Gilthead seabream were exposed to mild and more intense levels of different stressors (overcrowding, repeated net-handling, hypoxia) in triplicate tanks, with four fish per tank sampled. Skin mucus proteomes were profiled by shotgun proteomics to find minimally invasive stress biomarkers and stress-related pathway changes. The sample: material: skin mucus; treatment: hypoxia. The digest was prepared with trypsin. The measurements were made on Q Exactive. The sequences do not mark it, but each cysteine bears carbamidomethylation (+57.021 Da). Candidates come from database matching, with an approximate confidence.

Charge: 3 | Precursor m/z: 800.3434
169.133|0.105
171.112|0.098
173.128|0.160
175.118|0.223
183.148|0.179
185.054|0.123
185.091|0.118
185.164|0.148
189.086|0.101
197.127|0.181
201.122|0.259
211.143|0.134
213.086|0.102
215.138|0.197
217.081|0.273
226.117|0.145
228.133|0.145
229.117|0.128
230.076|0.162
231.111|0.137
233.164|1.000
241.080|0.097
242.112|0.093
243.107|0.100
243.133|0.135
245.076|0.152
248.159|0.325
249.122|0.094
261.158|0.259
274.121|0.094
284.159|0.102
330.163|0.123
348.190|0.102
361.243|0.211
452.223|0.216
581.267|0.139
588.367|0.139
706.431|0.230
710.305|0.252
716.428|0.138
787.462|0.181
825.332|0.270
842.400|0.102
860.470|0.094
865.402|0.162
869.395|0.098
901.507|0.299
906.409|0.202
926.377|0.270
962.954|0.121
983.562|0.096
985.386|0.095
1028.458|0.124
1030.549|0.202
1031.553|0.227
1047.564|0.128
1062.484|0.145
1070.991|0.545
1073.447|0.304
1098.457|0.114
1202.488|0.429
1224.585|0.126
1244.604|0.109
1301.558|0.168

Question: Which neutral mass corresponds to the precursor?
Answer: By the relation M = (m/z − 1.00728) × 3, M is 2398.008 Da.

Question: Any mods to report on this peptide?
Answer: None to report.

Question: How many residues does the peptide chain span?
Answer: It contains 21 residues.

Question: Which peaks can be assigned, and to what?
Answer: 175.118 -> y1+; 230.076 -> b2+; 452.223 -> y4+; 581.267 -> y5+; 710.305 -> y6+; 825.332 -> y7+; 926.377 -> y8+; 985.386 -> b9+; 1073.447 -> y9+; 1098.457 -> b10+; 1202.488 -> y10+; 1301.558 -> y11+

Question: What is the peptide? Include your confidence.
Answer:
#1 DNPSEEAQNLVEFTDEEGYGR: 0.99

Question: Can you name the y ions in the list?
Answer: y1, y4, y5, y6, y7, y8, y9, y10 and y11.

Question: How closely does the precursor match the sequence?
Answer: The computed m/z is 800.3472; the error is therefore -4.7 ppm.

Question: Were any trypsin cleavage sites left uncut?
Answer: No, none.

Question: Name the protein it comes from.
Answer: Splicing factor 3a, subunit 3 (SF3A3, A0A671W3R5), residues 118 to 138.